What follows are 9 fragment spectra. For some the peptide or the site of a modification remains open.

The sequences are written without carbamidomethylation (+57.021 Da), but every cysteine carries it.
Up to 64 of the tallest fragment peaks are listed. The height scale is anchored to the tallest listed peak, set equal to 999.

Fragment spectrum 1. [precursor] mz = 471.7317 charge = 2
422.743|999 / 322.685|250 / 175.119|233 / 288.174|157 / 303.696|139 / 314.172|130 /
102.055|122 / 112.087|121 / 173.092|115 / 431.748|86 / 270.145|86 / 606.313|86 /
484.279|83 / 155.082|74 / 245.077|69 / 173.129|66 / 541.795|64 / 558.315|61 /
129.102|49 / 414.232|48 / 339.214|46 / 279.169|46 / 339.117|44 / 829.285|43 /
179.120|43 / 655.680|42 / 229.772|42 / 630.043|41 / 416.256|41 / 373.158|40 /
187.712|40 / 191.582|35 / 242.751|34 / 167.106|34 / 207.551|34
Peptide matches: no reliable match
Neutral mass: 941.449 Da

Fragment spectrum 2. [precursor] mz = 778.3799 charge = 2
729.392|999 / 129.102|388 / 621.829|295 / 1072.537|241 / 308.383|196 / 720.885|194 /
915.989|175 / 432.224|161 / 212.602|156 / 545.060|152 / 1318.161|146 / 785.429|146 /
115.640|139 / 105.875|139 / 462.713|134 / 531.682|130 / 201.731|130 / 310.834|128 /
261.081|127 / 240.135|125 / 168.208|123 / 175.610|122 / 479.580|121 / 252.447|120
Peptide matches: none found
Neutral mass: 1554.745 Da

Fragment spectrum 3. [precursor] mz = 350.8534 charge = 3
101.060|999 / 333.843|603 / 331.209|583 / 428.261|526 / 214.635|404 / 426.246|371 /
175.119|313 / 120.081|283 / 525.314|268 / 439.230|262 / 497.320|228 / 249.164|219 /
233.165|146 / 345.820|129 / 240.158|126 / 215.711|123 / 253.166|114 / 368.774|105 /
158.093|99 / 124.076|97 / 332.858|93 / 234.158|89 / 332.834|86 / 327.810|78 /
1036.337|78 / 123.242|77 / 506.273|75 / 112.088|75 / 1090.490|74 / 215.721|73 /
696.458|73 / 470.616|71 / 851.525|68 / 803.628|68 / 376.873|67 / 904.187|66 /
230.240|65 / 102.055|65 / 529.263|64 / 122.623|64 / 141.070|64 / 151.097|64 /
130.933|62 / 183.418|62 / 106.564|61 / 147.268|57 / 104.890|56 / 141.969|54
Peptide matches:
1) LRS(+79.97)SVPGVR: 55%
2) LRSS(+79.97)VPGVR: 40%
Neutral mass: 1049.538 Da
Identified fragments, assuming the first:
331.209	y3
428.261	y4
214.635	y4^2+
426.246	b4-H3PO4
175.119	y1
525.314	b5-H3PO4
253.166	b2-NH3
158.093	y1-NH3
112.088	immonium R-NH3

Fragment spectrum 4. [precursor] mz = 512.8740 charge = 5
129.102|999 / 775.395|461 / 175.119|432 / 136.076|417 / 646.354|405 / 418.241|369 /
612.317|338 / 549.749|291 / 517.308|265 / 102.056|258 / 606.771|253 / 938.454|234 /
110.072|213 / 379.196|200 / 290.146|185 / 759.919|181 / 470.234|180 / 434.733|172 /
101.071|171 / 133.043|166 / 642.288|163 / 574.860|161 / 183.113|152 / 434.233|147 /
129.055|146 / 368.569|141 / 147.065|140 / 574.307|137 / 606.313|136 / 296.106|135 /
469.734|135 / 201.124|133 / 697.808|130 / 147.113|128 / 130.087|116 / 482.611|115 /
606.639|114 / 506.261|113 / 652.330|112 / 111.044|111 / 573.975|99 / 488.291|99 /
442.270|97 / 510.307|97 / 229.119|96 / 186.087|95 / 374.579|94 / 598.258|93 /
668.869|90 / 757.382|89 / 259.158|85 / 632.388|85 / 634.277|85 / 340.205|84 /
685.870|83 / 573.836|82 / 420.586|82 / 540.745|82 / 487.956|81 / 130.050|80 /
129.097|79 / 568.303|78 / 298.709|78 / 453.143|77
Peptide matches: unknown
Neutral mass: 2559.334 Da

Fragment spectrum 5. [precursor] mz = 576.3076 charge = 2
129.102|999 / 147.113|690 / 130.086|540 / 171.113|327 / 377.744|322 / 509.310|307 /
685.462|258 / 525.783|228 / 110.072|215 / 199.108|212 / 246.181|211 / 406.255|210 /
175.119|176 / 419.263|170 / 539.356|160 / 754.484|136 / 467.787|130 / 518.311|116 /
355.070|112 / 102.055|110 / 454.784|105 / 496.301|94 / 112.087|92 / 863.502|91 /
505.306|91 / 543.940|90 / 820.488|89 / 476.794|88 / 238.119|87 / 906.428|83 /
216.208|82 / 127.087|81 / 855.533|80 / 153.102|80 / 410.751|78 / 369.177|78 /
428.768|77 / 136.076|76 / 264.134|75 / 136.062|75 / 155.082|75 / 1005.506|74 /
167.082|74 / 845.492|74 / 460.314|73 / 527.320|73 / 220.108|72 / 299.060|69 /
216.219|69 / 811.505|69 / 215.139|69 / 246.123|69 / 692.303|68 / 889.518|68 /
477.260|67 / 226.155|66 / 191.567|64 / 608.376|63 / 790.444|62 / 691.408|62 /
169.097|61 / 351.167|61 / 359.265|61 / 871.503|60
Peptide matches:
1) TPTS(+79.97)PKTLVK: 98%
Intensity explained: 55%
Neutral mass: 1150.601 Da
Stretches of unproven order: T3-S4, P5-K6
Identified fragments:
129.102	y1-H2O
147.113	y1
130.086	y1-NH3
171.113	a2
377.744	y7-H3PO4^2+
685.462	y6
525.783	y9^2+
199.108	b2
246.181	y2
539.356	int(PKTLV)
754.484	y7-H3PO4
476.794	y9-H3PO4^2+
906.428	b8
855.533	y8-H3PO4
369.177	b4-H3PO4
1005.506	b9
460.314	y4
527.320	precursor-H3PO4^2+
215.139	int(TL)
692.303	b6
477.260	y8^2+
226.155	int(PK)
359.265	y3

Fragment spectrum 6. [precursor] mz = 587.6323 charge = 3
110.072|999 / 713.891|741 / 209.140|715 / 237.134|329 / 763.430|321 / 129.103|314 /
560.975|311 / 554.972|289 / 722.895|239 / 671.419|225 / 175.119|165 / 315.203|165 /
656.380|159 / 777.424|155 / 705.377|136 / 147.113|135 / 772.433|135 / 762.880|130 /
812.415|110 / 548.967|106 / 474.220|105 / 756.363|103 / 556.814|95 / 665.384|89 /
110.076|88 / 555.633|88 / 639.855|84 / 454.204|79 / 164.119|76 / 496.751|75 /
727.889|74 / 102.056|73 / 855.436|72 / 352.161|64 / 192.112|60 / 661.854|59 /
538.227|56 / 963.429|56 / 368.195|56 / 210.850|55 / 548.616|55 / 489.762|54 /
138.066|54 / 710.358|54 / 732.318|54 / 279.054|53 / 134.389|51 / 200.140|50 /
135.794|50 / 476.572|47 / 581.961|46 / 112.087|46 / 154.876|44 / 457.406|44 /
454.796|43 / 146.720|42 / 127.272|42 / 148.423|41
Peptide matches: unknown
Neutral mass: 1759.875 Da

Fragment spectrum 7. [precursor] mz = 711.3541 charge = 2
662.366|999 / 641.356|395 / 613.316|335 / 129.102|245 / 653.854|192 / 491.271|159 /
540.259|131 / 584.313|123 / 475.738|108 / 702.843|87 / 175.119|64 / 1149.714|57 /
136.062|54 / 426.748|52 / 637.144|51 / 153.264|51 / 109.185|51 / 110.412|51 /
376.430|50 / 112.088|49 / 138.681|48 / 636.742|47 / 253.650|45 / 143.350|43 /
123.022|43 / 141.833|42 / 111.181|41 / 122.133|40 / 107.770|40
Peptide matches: no confident match
Neutral mass: 1420.694 Da

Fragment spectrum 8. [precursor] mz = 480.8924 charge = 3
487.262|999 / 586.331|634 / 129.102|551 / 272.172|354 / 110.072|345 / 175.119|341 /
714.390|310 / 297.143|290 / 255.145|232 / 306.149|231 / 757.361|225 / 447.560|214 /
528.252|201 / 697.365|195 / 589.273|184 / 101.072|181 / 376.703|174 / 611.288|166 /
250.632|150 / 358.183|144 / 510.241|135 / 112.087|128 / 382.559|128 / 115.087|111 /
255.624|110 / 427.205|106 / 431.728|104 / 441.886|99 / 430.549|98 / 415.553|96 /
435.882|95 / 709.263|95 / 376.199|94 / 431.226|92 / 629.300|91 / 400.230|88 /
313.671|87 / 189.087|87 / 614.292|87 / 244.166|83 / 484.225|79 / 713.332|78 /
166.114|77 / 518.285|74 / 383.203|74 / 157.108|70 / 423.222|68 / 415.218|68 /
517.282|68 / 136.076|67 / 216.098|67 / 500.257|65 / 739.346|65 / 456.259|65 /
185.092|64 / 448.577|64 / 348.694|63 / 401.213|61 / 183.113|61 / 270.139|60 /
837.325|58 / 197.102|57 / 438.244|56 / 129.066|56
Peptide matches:
1) RSNS(+79.97)TTQVSQPR: 80%
2) RSNST(+79.97)TQVSQPR: 10%
3) RS(+79.97)NSTTQVSQPR: 5%
Neutral mass: 1439.655 Da
Identified fragments, assuming the first:
487.262	y4
586.331	y5
272.172	y2
175.119	y1
714.390	y6
255.145	y2-NH3
757.361	b7-H3PO4
528.252	b5-H3PO4
697.365	y6-NH3
101.072	immonium Q
358.183	b3
112.087	immonium R-NH3
427.205	b4-H3PO4
709.263	b6-H2O
629.300	b6-H3PO4
400.230	y3
383.203	y3-NH3
157.108	y1-H2O
216.098	int(SQ)
348.694	y6-H2O^2+
837.325	b7-H2O

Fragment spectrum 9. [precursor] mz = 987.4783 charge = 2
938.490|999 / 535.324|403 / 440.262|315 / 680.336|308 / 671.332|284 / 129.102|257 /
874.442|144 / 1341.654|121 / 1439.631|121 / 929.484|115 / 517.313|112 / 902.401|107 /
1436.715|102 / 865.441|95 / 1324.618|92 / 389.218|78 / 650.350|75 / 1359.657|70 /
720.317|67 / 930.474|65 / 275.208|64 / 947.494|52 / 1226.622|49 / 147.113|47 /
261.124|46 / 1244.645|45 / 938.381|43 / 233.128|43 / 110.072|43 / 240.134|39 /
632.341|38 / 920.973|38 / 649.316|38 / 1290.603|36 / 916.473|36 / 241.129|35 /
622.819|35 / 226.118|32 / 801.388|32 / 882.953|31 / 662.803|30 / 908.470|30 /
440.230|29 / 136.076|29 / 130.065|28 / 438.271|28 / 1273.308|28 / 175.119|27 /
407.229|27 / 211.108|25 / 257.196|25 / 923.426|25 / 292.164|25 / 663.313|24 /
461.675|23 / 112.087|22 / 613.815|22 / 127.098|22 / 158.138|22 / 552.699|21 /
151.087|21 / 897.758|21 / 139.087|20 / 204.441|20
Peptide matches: none found
Neutral mass: 1972.942 Da

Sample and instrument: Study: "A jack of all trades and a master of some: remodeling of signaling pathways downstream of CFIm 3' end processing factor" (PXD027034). Derived from Homo sapiens. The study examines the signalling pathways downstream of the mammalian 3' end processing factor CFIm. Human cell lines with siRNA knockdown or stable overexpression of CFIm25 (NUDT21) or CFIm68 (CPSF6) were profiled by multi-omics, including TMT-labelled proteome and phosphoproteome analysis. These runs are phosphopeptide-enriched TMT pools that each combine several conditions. Spectra were acquired on Q Exactive HF.